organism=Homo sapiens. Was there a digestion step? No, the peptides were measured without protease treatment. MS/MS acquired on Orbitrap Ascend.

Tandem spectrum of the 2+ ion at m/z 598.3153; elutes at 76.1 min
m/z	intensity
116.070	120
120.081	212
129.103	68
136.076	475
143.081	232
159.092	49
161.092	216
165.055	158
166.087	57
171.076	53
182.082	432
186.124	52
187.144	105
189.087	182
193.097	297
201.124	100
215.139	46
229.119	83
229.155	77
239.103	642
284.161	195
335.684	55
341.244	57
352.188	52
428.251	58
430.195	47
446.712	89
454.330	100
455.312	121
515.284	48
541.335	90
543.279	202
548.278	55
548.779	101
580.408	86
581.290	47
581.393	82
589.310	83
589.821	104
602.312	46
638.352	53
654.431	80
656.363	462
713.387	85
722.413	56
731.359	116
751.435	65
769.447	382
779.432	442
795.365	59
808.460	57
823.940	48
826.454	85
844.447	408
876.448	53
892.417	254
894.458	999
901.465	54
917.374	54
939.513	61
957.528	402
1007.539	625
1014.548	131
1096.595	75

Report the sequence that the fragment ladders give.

The 2+ precursor ion, m/z 598.3153, has neutral mass 1194.616 Da.

Starting from water plus a proton (19.018), the y series reads from the C-terminus:
y1 182.082: +163.064 = Y
y2 239.103: +57.021 = G
y3 352.188: +113.085 = L/I
y 722.413: +370.225 = residues left unassigned
y 779.432: +57.019 = G
y 894.458: +115.026 = D
y 1007.539: +113.081 = L/I
Spacing between the final y ion and MH+: 188.08 = a gap that fits S + T (order open)

The b series goes from the N-terminus, and its starting value is a proton (1.007):
b2 189.087: +188.080 = a gap that fits G + M, or S + T (order open)
b 602.312: +413.225 = residues left unassigned
b 731.359: +129.047 = E
b 844.447: +113.088 = L/I
b 957.528: +113.081 = L/I
b 1014.548: +57.020 = G
The last b ion falls 163.06 short of MH+ minus water, which corresponds to Y

Joining the ladders at b 602.312 and y 722.413: 128.09 = K

Together the steps give <188.080>LDGKELLGY, with each open stretch written as its mass. Each L may be isoleucine.

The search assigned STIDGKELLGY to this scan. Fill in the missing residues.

Gap 188.080 -> ST (188.080)
Whole peptide: calculated 1194.613 Da, measured 1194.616.

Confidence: confident, 99%
Peak labels: y8 (894.458) | y2 (239.103) | y9 (1007.539) | imm Y (136.076) | y7 (779.432) | y1 (182.082) | b8 (844.447) | b9 (957.528) | a2 (161.092) | b3-H2O (284.161) | b2 (189.087) | b10 (1014.548) | b7 (731.359) | TI-CO internal (187.144) | ID-CO internal (201.124) | ID internal (229.119) | prec-H2O 2+ (589.310) | b9-H2O (939.513) | GKEL internal (428.251) | y6 (722.413) | b2-H2O (171.076) | y8-H2O (876.448) | GK internal (186.124) | y3 (352.188) | DGKE internal (430.195) | b6 (602.312) | TI internal (215.139)